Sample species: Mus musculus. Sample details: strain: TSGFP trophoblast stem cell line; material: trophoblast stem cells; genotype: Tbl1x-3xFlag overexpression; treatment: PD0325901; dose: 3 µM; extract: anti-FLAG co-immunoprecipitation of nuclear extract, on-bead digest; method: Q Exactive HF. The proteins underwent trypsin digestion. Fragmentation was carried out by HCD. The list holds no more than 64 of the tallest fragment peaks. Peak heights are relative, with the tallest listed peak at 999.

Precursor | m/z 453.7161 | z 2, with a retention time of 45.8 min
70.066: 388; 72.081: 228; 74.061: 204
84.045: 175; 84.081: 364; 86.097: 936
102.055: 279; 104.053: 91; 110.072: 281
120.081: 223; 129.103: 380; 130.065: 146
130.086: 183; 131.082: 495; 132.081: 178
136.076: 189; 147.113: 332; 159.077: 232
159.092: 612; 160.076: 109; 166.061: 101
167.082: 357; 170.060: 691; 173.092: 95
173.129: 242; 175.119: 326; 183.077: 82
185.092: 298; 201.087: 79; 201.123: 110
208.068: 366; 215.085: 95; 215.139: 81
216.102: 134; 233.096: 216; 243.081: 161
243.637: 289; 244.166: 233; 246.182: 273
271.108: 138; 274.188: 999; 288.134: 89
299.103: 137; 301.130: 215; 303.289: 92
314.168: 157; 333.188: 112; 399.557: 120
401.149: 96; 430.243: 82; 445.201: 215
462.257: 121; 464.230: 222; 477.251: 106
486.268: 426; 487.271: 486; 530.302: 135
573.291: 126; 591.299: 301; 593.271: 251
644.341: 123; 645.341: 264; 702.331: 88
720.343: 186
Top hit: WEESEVK, probability 0.90; alternatively EAIEMASR, probability 0.05
Chemical formula: C40H59N9O15
Calculated monoisotopic mass: 905.4131 Da
Intensity explained: 25%
Stretches of unproven order: S4-E5
Assigned peaks (best match):
* 72.081 = V immonium
* 84.045 = E-H2O immonium
* 84.081 = K-NH3 immonium
* 102.055 = E immonium
* 129.103 = y1-H2O
* 130.086 = y1-NH3
* 147.113 = y1
* 159.092 = W immonium
* 246.182 = y2
* 288.134 = a2
* 445.201 = precursor-NH3²⁺
* 462.257 = y4
* 573.291 = y5-H2O
* 591.299 = y5
* 702.331 = y6-H2O
* 720.343 = y6